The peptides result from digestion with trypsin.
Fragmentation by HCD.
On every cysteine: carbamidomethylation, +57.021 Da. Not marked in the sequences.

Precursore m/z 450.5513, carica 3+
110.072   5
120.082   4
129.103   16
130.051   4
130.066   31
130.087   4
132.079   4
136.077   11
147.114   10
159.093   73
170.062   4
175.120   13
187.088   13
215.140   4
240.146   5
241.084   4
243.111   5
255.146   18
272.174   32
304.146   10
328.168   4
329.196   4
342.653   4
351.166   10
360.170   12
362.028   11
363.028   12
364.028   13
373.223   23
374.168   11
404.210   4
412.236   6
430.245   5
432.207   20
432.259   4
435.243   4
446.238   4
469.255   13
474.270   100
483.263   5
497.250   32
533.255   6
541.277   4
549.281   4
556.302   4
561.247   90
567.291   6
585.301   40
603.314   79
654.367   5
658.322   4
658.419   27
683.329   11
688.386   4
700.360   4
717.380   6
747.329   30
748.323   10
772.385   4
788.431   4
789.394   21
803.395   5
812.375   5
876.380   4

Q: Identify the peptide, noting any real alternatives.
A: RM(+15.99)QEWETTPR
Match confidence: confident

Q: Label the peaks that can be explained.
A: 474.270 y4 | 561.247 b4 | 603.314 y5 | 159.093 imm W | 585.301 y5-H2O | 272.174 y2 | 497.250 b4-CH4SO | 747.329 b5 | 373.223 y3 | 789.394 y6 | 432.207 b3 | 255.146 y2-NH3 | 175.120 y1 | 683.329 b5-CH4SO | 374.168 b5^2 | 304.146 b2 | 533.255 a4 | 812.375 b6-CH4SO | 240.146 b2-CH4SO | 404.210 a3 | 876.380 b6

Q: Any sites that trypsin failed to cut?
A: Missed cleavages: 1; C-terminal to R1.

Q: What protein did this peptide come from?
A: FYVE, RhoGEF and PH domain-containing protein 4 (FGD4, Q96M96), residues 275 to 284.